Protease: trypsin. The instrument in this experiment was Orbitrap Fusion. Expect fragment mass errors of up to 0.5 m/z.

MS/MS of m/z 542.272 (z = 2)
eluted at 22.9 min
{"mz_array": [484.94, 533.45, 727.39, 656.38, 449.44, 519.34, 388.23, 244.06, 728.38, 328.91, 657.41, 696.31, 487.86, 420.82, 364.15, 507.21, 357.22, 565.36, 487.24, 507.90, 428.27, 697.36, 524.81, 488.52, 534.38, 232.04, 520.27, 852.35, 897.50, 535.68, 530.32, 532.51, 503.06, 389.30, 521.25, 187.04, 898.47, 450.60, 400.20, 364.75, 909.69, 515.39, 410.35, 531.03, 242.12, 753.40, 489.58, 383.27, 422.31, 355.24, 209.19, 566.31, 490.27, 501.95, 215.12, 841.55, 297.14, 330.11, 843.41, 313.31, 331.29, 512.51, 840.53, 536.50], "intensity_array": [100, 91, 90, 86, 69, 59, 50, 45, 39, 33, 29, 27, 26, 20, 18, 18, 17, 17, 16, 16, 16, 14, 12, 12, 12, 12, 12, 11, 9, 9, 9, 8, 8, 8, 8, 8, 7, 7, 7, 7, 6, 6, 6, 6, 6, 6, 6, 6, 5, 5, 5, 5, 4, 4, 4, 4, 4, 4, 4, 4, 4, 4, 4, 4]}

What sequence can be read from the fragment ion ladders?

Charge 2+ and m/z 542.272 put the neutral mass of the precursor at 1082.529 Da.

From a start of water plus a proton (19.018), the y ions read from the C-terminal end:
y2 232.04: +213.02 = a mass that would fit G + R, or N + V
y3 331.29: +99.25 = V
y4 388.23: +56.94 = G
y5 519.34: +131.11 = M
y6 656.38: +137.04 = H
y7 727.39: +71.01 = A
y8 840.53: +113.14 = L/I
y9 897.50: +56.97 = G
From the last y ion to the intact peptide (MH+): 186.04 = a mass that would fit W, or A + D, or E + G, or S + V

b series read N-terminus first; origin at a proton (1.007):
b(n) 187.04: +186.03 = a mass that would fit W, or A + D, or E + G, or S + V
b(n) 244.06: +57.02 = G
b(n) 357.22: +113.16 = L/I
b(n) 428.27: +71.05 = A
b(n) 565.36: +137.09 = H
b(n) 696.31: +130.95 = M
b(n) 753.40: +57.09 = G
b(n) 852.35: +98.95 = V
Step from the last b ion to MH+ less water: 213.18 = a mass that would fit G + R, or N + V

Putting the steps together: [186.03 Da]GLAHMGV[213.02 Da]. This is not a full sequence. Any L could be I.

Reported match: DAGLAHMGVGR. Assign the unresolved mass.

186.03 Da is DA, whose residues add up to 186.064.
213.02 Da is GR, whose residues add up to 213.123.
The whole peptide comes to 1082.529 Da, against 1082.529 measured.

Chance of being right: 99%
Fragment matches: 187.04 b2 | 215.12 y2-NH3 | 232.04 y2 | 244.06 b3 | 313.31 y3-H2O | 328.91 y6(2+) | 331.29 y3 | 357.22 b4 | 364.15 y7(2+) | 388.23 y4 | 389.30 y4 isotope | 410.35 b5-H2O | 420.82 y8(2+) | 428.27 b5 | 449.44 y9(2+) | 484.94 y10(2+) | 519.34 y5 | 520.27 y5 isotope | 533.45 precursor-H2O(2+) | 565.36 b6 | 566.31 b6 isotope | 656.38 y6 | 657.41 y6 isotope | 696.31 b7 | 697.36 b7 isotope | 727.39 y7 | 728.38 y7 isotope | 753.40 b8 | 840.53 y8 | 852.35 b9 | 897.50 y9